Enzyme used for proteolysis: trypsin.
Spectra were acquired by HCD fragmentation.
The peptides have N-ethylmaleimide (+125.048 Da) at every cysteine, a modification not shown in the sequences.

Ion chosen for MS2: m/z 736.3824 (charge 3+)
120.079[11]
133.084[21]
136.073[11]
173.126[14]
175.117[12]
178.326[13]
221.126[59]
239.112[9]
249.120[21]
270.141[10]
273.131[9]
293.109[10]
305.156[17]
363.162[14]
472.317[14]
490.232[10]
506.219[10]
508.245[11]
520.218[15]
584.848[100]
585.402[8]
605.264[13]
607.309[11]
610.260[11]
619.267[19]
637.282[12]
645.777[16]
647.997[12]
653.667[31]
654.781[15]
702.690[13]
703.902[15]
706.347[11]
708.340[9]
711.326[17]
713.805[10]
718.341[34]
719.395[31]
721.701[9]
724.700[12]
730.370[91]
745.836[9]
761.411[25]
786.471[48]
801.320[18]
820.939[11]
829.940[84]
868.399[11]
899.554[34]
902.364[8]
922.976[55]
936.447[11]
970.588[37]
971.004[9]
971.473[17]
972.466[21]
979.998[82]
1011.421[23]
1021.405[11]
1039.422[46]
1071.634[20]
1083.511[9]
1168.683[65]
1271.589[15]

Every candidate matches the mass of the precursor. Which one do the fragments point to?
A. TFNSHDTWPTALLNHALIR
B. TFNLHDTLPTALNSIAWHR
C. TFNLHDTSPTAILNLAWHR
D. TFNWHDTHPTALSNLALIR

D: TFNWHDTHPTALSNLALIR. Ion types: b and y; matched: 7 for A, 5 for B, 5 for C and 24 for D.

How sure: almost certain
Annotation:
584.848,y11^2
730.370,parent-18^3
829.940,y15^2
979.998,y17^2
1168.683,y11
221.126,a2
922.976,y16^2
786.471,y7
1039.422,b8
970.588,y9
899.554,y8
653.667,y17^3
761.411,y14^2
1011.421,a8
249.120,b2
1071.634,y10
619.267,b10^2
801.320,b6
711.326,b12^2
645.777,b11-18^2
703.902,y13^2
520.218,b8^2
654.781,b11^2
472.317,y4
363.162,b3
702.690,y18^3
175.117,y1
1021.405,b8-18
820.939,y15-18^2
868.399,b15^2
610.260,b10-18^2
120.079,imm. F
270.141,PTA internal
239.112,TH internal
745.836,b13-18^2
971.004,y17-18^2
902.364,b7
585.402,y5